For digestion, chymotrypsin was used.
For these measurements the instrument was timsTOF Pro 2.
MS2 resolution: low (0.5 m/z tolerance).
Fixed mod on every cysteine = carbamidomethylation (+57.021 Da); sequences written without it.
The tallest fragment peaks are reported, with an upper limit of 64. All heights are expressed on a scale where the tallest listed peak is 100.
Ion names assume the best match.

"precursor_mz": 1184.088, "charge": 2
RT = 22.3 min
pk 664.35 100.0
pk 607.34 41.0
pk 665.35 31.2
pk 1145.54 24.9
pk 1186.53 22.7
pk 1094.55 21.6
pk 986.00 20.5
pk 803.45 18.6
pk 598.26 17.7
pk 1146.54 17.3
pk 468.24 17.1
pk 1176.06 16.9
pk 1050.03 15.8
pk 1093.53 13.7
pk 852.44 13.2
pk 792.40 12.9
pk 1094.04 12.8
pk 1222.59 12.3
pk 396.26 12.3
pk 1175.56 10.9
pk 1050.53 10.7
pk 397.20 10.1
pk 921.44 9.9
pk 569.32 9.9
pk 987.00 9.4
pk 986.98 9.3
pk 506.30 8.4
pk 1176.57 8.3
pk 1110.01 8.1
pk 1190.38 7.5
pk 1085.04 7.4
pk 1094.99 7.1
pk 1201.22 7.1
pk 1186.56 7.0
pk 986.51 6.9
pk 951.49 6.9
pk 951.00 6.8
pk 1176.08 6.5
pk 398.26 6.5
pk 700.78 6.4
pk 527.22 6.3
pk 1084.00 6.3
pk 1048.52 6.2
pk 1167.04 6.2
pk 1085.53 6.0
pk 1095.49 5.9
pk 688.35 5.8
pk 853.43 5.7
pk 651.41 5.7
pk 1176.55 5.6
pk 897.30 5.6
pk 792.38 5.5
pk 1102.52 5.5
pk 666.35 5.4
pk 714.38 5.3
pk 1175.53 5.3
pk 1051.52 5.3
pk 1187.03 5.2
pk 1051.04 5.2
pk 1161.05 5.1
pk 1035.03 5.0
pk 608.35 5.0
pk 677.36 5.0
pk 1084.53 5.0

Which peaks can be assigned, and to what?
y3 +QSY (397.20) | y4 +A (468.24) | y6 +PV (664.35) | y7 +Q (792.40) | y9 +QQ (1048.52) | y10 +P (1145.54) | b6 (607.34) | b8 +PV (803.45) | b10 +YQ (1094.55) | b11 +Q (1222.59) | b15++ (852.44) | b18++ +PVA (986.00) | b20++ +QS (1093.53) | b6 iso1 (608.35) | y6 iso1 (665.35) | y10 iso1 (1146.54)

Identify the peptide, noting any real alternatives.
HIPTSAPVYQQPQQQPVAQSY (confidence 99%)

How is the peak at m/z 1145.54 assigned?
The signal at m/z 1145.54 corresponds to y10, namely the last 10 residues (PQQQPVAQSY), charge 1+.

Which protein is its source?
LIM and SH3 domain protein 1 (LASP1, Q14847), residues 163 to 183.

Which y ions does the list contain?
y3, y4, y6, y7, y9 and y10.

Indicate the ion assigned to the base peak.
m/z 664.35 corresponds to y6, i.e. the last 6 residues (PVAQSY), charge 1+.